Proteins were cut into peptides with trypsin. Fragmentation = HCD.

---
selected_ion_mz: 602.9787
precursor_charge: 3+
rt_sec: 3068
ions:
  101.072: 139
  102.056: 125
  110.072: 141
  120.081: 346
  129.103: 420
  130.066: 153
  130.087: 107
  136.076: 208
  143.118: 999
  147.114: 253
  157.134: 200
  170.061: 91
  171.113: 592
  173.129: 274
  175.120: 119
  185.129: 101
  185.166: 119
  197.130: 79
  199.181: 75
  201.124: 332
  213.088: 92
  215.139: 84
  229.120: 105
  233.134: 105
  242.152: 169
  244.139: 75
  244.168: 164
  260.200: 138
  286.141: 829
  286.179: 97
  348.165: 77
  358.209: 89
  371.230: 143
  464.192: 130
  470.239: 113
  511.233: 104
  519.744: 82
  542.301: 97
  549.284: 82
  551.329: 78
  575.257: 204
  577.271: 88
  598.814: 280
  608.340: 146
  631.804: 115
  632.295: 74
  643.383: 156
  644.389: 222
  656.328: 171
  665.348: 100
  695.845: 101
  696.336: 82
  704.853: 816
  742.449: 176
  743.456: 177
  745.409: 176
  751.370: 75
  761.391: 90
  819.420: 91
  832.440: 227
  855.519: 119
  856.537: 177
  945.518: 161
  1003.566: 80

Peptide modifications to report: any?
Negative.

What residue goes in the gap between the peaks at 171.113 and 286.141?
Gap: 115.028 | Match: aspartate (D) | Residue mass: 115.027

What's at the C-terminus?
Lysine, K.

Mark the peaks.
y1 +K = 147.114 | y2 +L = 260.200 | y4 +YQ = 551.329 | y5 +G = 608.340 | y6 +H = 745.409 | y7 +S = 832.440 | y8 +L = 945.518 | y11++ +GGH = 598.814 | y12++ +D = 656.328 | y13++ +P = 704.853 | y14++ +L = 761.391 | b2 +GL = 171.113 | b3 +D = 286.141 | y1-H2O = 129.103 | y1-NH3 = 130.087 | y3-NH3 = 371.230 | y13-H2O++ = 695.845 | y13-NH3++ = 696.336 | a2 = 143.118 | internal-LS-CO = 173.129 | internal-LS = 201.124 | internal-PD = 213.088 | internal-LD = 229.120 | internal-QL = 242.152 | internal-PDGGH = 464.192 | internal-PDGGHL = 577.271 | immonium Q = 101.072 | immonium H = 110.072 | immonium Y = 136.076

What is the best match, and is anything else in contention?
1) GLDLPDGGHLSHGYQLK (confidence 99%)

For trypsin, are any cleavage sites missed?
No.

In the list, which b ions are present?
b2 and b3.

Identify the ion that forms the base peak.
The peak at m/z 143.118 is assigned to a2, which represents the first 2 residues (GL), charge 1+, minus CO.

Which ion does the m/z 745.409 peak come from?
Peak at m/z 745.409, assigned y6: the last 6 residues (HGYQLK), charge 1+.